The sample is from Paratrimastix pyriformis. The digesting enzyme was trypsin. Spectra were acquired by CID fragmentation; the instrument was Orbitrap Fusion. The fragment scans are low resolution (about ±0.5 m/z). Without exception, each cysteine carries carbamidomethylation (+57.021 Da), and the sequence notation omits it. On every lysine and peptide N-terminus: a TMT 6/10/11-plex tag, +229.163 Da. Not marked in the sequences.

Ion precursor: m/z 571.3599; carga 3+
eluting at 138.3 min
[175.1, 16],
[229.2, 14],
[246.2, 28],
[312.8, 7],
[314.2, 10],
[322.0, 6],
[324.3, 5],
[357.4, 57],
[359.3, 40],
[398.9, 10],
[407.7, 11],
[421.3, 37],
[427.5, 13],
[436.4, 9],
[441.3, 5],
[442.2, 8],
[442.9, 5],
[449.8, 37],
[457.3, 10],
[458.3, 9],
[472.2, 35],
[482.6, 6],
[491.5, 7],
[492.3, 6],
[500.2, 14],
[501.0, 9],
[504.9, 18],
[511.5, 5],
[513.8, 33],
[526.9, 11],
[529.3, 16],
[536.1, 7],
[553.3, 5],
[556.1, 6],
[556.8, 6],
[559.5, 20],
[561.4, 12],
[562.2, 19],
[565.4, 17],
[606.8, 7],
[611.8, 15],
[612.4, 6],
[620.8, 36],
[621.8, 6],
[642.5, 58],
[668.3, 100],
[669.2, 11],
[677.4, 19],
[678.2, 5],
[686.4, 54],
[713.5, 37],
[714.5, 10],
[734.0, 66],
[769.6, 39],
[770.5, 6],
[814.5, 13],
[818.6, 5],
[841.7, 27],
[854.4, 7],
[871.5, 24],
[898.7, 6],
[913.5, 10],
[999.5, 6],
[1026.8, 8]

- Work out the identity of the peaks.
  175.1 [y(1)], 246.2 [y(2)], 359.3 [y(3)], 472.2 [y(4)], 686.4 [y(6)], 814.5 [y(7)], 407.7 [y(7) 2+], 871.5 [y(8)], 436.4 [y(8) 2+], 999.5 [y(9)], 500.2 [y(9) 2+], 442.2 [b(2)], 529.3 [b(3)], 642.5 [b(4)], 713.5 [b(5)], 357.4 [b(5) 2+], 841.7 [b(6)], 421.3 [b(6) 2+], 898.7 [b(7)], 449.8 [b(7) 2+], 513.8 [b(8) 2+], 620.8 [b(10) 2+], 677.4 [b(11) 2+], 734.0 [b(12) 2+], 769.6 [b(13) 2+], 398.9 [y(7)-H2O 2+], 526.9 [y(10)-H2O 2+], 504.9 [b(8)-H2O 2+], 561.4 [b(9)-H2O 2+], 668.3 [b(11)-H2O 2+], 565.4 [precursor-H2O 3+], 714.5 [b(5) M+1]

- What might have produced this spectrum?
  LVSLAQGQLTLLAR
Posterior probability: 99%
Runners-up: none

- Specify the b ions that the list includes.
  b2, b3, b4, b5, b6, b7, b8, b10, b11, b12 and b13.